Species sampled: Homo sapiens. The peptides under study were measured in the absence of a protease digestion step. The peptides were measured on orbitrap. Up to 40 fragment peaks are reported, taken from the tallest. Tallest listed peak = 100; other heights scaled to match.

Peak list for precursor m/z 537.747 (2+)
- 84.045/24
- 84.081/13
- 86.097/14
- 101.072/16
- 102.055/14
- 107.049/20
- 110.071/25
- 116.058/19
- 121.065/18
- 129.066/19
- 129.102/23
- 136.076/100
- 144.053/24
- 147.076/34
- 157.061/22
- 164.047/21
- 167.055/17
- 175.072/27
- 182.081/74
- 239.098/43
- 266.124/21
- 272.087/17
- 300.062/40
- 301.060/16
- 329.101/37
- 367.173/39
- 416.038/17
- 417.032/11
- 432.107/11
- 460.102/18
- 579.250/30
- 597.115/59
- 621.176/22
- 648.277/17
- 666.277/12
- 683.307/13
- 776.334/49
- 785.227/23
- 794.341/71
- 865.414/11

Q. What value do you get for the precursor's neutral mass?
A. Evaluating 2 × (m/z − 1.00728) gives 1073.479 Da.

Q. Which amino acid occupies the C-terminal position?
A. Y = tyrosine.

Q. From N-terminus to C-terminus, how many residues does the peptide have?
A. Residue count: 9.

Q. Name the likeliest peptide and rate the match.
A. {"HQTPDSQVY": "99%"}

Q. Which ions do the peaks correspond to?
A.
imm Q-NH3 84.045
imm Q 101.072
imm H 110.071
imm Y 136.076
y1 182.081
b2 266.124
b3 367.173
b5 579.250
b6-H2O 648.277
b6 666.277
b7-H2O 776.334
b7 794.341

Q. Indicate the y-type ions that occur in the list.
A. y1.

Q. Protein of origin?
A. TBC1 domain family member 8B (TBC1D8B, Q0IIM8), residues 67 to 75.